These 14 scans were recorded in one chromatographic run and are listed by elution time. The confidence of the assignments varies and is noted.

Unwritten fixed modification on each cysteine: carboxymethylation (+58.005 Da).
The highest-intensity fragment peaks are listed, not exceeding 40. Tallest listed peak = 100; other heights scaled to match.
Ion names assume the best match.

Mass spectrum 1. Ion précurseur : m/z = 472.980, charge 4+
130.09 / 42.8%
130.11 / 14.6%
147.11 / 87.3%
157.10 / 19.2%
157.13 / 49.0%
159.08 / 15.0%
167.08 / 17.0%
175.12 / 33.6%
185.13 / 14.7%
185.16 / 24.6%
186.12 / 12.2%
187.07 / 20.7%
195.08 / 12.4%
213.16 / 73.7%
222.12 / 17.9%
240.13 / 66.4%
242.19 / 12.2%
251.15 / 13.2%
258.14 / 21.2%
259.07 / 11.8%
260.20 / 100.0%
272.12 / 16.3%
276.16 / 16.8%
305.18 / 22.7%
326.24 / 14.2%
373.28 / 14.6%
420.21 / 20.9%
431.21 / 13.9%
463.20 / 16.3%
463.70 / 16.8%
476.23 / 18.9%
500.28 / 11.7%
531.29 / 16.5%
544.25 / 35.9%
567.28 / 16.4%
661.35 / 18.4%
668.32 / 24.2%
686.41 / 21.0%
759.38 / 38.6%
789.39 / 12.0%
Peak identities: 130.09 is y1-NH3, 147.11 is y1, 240.13 is b2-H2O, 258.14 is b2, 276.16 is y2, 431.21 is y8^2, 476.23 is y4, 544.25 is y15^3, 661.35 is y6
Interpretation: EKPDKDAQDAEGKAEEK via the M+1 peak - 0.90
Modified residues: none

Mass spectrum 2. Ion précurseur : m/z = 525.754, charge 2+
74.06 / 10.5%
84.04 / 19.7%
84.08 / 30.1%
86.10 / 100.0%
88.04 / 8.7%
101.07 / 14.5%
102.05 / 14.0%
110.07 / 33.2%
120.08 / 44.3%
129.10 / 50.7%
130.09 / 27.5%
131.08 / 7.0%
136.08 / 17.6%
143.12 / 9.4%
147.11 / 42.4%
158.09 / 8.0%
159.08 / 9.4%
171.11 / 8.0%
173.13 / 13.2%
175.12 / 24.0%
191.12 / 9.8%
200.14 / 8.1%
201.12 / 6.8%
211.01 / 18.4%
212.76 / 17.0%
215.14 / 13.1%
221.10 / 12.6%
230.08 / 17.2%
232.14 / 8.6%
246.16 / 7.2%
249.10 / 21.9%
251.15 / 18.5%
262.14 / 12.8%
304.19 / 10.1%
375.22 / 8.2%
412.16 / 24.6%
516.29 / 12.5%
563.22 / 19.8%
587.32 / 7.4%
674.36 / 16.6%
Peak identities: 88.04 is imm(D), 120.08 is imm(F), 158.09 is y1-NH3, 175.12 is y1, 230.08 is b2, 516.29 is y5, 587.32 is y6, 674.36 is y7
Interpretation: NDFSAGVANR - 0.90
Modified residues: none
Specificity: one end was not made by the enzyme

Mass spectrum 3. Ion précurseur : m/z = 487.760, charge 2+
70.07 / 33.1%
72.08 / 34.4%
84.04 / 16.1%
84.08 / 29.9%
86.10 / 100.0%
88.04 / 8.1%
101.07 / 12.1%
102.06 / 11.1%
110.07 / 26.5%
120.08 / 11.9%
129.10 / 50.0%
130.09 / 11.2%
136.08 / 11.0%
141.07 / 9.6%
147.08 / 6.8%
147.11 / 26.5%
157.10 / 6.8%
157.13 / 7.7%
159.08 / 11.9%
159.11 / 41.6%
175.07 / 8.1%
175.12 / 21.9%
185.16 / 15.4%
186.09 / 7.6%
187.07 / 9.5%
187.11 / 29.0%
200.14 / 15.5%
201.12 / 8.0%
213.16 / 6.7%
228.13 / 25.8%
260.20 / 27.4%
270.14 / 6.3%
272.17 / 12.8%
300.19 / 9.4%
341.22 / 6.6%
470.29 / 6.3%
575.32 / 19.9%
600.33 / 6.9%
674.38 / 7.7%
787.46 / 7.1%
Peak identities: 70.07 is imm(P), 84.04 is imm(E-H2O), 84.08 is imm(K-NH3), 86.10 is imm(L/I), 102.06 is imm(E), 129.10 is y1-H2O, 130.09 is y1-NH3, 147.08 is a2, 147.11 is y1, 175.07 is b2, 187.11 is y2-NH3, 228.13 is LGG internal, 270.14 is b3-H2O, 600.33 is y6
Interpretation: SSLSPELGGK - 0.60 / none of these - 0.40

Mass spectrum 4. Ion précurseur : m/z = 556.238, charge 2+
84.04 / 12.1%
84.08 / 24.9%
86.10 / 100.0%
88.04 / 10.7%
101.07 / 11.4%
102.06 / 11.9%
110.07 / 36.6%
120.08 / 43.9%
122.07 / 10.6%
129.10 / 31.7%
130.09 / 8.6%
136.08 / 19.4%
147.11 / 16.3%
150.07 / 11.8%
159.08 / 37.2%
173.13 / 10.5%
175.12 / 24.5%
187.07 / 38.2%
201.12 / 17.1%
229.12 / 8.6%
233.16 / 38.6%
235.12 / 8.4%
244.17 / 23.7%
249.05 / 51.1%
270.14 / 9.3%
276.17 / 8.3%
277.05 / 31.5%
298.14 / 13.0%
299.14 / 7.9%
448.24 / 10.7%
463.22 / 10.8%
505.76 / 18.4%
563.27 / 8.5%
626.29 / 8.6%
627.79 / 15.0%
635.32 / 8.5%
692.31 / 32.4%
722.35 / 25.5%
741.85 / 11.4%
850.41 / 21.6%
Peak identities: 84.08 is imm(K-NH3), 86.10 is imm(L/I), 88.04 is a1, 129.10 is y1-H2O, 130.09 is y1-NH3, 136.08 is imm(Y), 147.11 is y1, 244.17 is y2, 249.05 is a2, 277.05 is b2, 635.32 is y5, 722.35 is y6
Interpretation: DCLSNYNPK - 0.99
Modified residues: only the fixed ones
Specificity: one end was not made by the enzyme

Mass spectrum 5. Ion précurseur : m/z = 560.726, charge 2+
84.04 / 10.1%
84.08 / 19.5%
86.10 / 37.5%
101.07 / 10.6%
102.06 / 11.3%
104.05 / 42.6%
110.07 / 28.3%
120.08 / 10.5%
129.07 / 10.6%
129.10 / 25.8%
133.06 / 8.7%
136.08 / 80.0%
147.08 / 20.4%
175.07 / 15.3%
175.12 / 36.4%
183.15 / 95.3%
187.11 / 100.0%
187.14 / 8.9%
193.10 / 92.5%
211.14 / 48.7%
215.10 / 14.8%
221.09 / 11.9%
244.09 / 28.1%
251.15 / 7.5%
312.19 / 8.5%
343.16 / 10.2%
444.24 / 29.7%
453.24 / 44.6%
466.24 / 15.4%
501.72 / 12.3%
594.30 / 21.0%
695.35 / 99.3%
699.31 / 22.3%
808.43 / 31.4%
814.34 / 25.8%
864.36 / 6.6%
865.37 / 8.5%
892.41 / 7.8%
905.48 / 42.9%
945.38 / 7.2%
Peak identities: 86.10 is imm(L/I), 104.05 is imm(M), 136.08 is imm(Y), 147.08 is a2, 175.07 is b2, 175.12 is y1, 699.31 is y5, 814.34 is y6, 945.38 is y7
Interpretation: SSMDSCLYR via the M+1 peak - 0.80 / none of these - 0.20

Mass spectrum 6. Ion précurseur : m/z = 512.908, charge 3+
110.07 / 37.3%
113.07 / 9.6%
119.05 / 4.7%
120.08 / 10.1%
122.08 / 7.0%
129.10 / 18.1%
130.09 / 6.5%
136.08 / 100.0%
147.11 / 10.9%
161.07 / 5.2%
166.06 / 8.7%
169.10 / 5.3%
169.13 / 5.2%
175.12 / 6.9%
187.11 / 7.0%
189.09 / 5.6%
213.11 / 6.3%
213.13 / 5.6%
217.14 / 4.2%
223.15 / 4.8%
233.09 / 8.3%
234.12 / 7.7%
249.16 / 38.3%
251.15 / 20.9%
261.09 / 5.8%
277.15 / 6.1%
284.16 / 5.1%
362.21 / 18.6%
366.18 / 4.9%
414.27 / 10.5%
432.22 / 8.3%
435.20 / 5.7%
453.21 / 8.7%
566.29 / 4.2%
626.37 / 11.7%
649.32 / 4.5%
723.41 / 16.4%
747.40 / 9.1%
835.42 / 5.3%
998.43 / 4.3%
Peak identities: 110.07 is imm(H), 136.08 is imm(Y), 223.15 is a2, 251.15 is b2, 277.15 is y2-H2O, 366.18 is b3, 432.22 is y3, 435.20 is b4-H2O, 453.21 is b4, 566.29 is b5
Interpretation: LHDSISEEGHHYL - 0.85 / none of these - 0.15
Modified residues: none
Specificity: one end was not made by the enzyme

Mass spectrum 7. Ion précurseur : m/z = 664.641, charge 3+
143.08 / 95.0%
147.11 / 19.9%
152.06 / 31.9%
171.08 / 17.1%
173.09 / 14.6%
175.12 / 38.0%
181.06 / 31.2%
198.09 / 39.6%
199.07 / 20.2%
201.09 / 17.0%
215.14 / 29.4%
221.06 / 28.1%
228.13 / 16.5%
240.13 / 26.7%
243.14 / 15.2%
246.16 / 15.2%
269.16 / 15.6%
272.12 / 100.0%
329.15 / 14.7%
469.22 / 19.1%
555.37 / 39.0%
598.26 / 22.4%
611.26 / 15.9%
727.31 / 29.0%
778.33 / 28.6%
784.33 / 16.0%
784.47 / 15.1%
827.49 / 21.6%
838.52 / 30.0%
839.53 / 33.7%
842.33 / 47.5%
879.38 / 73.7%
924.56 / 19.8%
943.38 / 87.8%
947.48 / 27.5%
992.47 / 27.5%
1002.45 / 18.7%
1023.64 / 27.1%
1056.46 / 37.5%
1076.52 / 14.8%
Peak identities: 147.11 is y1, 784.33 is b7, 947.48 is y9, 1076.52 is y10
Interpretation: AMHQSQTMEGCSSPIVVK via the M+1 peak - 0.60 / none of these - 0.40

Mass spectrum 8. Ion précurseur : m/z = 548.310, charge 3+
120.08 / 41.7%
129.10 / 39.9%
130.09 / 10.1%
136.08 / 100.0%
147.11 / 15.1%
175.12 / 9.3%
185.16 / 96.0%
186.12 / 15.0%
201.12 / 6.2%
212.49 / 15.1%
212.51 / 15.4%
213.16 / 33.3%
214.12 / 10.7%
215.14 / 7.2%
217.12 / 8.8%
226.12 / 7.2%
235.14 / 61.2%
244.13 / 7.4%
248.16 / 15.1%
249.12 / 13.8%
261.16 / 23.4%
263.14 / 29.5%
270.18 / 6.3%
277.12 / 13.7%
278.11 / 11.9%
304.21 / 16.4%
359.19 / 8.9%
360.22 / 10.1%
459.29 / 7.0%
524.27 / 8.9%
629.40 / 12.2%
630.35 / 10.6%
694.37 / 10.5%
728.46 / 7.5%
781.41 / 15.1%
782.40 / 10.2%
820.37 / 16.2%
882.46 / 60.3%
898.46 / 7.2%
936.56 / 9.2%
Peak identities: 129.10 is y1-H2O, 130.09 is y1-NH3, 136.08 is imm(Y), 147.11 is y1, 235.14 is a2, 244.13 is y2-NH3, 261.16 is y2, 263.14 is b2, 270.18 is VGI internal, 360.22 is y3, 459.29 is y4, 629.40 is y6, 728.46 is y7, 936.56 is y9
Interpretation: VYDVTQHAVGIVVNK via the M+1 peak - 0.90
Modified residues: none

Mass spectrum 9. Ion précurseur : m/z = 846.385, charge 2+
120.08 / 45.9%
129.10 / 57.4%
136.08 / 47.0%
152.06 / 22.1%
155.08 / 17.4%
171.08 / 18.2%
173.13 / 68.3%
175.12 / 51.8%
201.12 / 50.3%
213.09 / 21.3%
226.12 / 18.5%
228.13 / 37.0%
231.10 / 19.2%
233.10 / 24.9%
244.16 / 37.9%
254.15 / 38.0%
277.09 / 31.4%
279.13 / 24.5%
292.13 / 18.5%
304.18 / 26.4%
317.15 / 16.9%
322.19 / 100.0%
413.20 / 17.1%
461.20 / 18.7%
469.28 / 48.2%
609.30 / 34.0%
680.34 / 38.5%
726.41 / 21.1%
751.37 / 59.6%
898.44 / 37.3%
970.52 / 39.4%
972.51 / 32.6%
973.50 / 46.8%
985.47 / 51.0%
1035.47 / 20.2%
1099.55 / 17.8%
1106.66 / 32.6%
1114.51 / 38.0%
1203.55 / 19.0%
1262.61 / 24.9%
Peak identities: 120.08 is imm(F), 173.13 is a2, 175.12 is y1, 201.12 is b2, 213.09 is TE-H2O internal, 231.10 is TE internal, 277.09 is EM[+15.9949] internal, 322.19 is y2, 413.20 is b4-H2O, 609.30 is y5, 680.34 is y6, 751.37 is y7, 898.44 is y8, 985.47 is y9, 1114.51 is y10
Interpretation: SITEM[+15.9949]ESFAATADFR - 0.99
Modified residues: oxidation on M5
Specificity: one end was not made by the enzyme

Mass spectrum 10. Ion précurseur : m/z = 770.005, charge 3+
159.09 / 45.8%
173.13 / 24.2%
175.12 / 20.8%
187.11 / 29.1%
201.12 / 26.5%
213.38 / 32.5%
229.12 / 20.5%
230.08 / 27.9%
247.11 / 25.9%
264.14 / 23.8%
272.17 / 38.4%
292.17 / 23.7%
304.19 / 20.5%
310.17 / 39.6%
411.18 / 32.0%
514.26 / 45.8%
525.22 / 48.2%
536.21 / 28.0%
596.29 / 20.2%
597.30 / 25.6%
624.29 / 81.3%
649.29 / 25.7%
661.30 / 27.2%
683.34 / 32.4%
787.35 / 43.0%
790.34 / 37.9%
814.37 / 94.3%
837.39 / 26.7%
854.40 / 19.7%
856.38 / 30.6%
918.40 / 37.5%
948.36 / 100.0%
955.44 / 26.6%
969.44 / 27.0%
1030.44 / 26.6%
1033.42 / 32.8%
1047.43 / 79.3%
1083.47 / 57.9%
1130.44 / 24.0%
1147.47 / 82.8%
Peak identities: 159.09 is imm(W), 230.08 is NN[+0.9840] internal, 292.17 is y2-H2O, 310.17 is y2, 411.18 is b3, 514.26 is y4, 525.22 is b4, 596.29 is a5, 597.30 is y5-CH4SO, 624.29 is b5, 661.30 is y5, 787.35 is b6, 790.34 is y6, 854.40 is y7-CH4SO, 918.40 is y7, 948.36 is b7, 1033.42 is y8, 1047.43 is b8, 1083.47 is y9-CH4SO, 1130.44 is y9-NH3, 1147.47 is y9
Interpretation: SWHNVYCVINN[+0.9840]QEM[+15.9949]GFYK via the M+1 peak - 0.85 / none of these - 0.15
Modified residues: deamidation on N11 and oxidation on M14

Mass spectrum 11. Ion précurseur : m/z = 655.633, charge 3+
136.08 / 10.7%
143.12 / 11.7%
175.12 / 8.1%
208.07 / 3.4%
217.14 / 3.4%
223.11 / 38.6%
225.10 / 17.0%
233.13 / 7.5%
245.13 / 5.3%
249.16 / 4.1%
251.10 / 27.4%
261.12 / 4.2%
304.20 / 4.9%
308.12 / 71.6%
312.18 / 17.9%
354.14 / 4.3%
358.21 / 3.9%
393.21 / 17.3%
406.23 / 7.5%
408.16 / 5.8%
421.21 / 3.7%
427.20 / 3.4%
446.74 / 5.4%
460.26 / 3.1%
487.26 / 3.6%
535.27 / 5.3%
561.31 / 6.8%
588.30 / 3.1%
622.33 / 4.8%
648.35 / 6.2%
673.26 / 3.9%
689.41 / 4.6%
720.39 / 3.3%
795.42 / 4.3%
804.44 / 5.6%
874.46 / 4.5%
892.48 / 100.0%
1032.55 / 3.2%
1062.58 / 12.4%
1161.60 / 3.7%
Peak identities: 175.12 is y1, 225.10 is b2, 354.14 is b3, 460.26 is y3, 561.31 is y4, 673.26 is b6, 689.41 is y5, 804.44 is y6, 1032.55 is y8, 1161.60 is y9
Interpretation: SHEN[+0.9840]GFMEDLDKTWVR - 0.85 / none of these - 0.15
Modified residues: deamidation on N4

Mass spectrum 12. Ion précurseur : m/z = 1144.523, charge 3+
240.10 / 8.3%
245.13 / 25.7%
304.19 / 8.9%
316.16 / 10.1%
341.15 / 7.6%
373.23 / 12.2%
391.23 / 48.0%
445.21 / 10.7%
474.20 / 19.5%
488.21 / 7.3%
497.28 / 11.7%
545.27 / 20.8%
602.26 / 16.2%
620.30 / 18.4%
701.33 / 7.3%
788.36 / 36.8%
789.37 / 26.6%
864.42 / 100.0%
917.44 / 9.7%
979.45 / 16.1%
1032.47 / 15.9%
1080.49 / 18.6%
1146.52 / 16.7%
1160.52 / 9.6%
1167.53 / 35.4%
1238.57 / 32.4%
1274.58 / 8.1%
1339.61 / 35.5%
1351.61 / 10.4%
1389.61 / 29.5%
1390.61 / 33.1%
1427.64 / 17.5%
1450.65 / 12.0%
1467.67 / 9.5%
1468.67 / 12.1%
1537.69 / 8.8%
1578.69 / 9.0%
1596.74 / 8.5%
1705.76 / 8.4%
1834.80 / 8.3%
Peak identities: 245.13 is PF internal, 316.16 is PFA internal, 341.15 is b4, 391.23 is y3, 445.21 is PFAE internal, 474.20 is NDPF internal, 488.21 is b5, 545.27 is y5-H2O, 602.26 is PFQND internal, 620.30 is y6, 701.33 is PFAEQQ internal, 788.36 is b8, 864.42 is y8, 979.45 is y9, 1032.47 is b10, 1080.49 is y10, 1167.53 is y11, 1238.57 is y12, 1274.58 is b12, 1339.61 is y13, 1389.61 is b13, 1390.61 is b13 isotope, 1450.65 is y14-NH3, 1467.67 is y14, 1468.67 is y14 isotope, 1578.69 is y15-NH3
Interpretation: GADPFKGDPFQNDPFAEQQTASTDPFGGDPFK via the M+3 peak - 0.98
Modified residues: none

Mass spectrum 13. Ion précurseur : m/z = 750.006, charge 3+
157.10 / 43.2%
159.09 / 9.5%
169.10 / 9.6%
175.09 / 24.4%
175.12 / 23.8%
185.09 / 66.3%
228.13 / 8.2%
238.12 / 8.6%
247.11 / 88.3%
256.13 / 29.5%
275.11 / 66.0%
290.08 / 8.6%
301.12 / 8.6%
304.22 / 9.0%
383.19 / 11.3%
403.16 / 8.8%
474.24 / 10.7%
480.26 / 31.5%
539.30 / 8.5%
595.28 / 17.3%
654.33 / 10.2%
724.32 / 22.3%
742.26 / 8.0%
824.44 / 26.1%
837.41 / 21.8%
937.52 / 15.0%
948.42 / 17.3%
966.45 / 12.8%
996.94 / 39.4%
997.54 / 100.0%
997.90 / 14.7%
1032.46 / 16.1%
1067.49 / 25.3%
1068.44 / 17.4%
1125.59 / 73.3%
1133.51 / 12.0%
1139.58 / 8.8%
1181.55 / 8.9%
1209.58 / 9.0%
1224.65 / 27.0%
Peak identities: 157.10 is a2, 169.10 is PA internal, 175.12 is y1, 185.09 is b2, 228.13 is a3, 238.12 is b3-H2O, 256.13 is b3, 480.26 is y4, 595.28 is y5, 724.32 is y6, 837.41 is y7, 948.42 is y17^2, 966.45 is y8, 996.94 is y18^2, 1032.46 is y19^2, 1067.49 is y9
Interpretation: SPAPSSDFADAITELEDAFSR + a sodium ion in place of a proton (+21.982 Da) (site open) - 0.90

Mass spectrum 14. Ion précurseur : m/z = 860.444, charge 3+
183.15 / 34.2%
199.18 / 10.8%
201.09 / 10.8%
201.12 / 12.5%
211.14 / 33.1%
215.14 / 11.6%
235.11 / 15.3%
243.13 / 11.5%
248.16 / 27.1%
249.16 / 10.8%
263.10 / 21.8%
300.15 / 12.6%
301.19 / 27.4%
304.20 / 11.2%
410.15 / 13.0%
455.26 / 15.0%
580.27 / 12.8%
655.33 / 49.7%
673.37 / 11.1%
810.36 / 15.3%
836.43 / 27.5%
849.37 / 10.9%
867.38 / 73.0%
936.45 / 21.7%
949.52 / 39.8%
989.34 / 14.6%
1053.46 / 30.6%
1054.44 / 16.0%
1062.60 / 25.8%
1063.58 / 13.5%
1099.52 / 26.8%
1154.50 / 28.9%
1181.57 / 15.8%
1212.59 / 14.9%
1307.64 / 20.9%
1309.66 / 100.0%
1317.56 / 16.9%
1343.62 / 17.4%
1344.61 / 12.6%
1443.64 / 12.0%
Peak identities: 455.26 is PPFI internal, 580.27 is y4, 673.37 is PPFIAF internal, 810.36 is y6, 849.37 is y7-H2O, 867.38 is y7, 1053.46 is y8, 1154.50 is y9, 1181.57 is y19-NH3^2, 1317.56 is y10
Interpretation: VVPPFIAFYLLYTWGTEEFER via the M+2 peak - 0.90
Modified residues: none

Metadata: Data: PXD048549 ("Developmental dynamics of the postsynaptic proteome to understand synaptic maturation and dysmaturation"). The study's record names Callithrix jacchus and Mus musculus. Peptides were generated by digestion with trypsin. Instrument and fragmentation method: Q Exactive HF-X, HCD.